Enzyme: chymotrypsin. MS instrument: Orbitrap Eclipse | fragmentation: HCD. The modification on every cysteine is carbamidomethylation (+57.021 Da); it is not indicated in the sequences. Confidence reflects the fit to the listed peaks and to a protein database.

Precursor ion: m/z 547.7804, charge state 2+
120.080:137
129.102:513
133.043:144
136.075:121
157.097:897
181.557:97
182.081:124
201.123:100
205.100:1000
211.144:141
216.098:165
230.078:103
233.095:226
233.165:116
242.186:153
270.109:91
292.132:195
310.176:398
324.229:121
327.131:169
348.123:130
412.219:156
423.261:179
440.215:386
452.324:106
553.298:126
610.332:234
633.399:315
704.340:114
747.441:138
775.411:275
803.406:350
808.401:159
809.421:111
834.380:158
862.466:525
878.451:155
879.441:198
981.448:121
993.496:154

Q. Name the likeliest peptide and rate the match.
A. TMDNPLLKY (confidence 99%)

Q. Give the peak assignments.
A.
y1 182.081
y2 310.176
y3 423.261
y5 633.399
y6 747.441
y7 862.466
b2 233.095
b3 348.123
a2 205.100
internal PLL 324.229
internal DNP 327.131
internal DNPL 440.215
internal PLLK 452.324
imm Y 136.075

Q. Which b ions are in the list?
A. b2 and b3.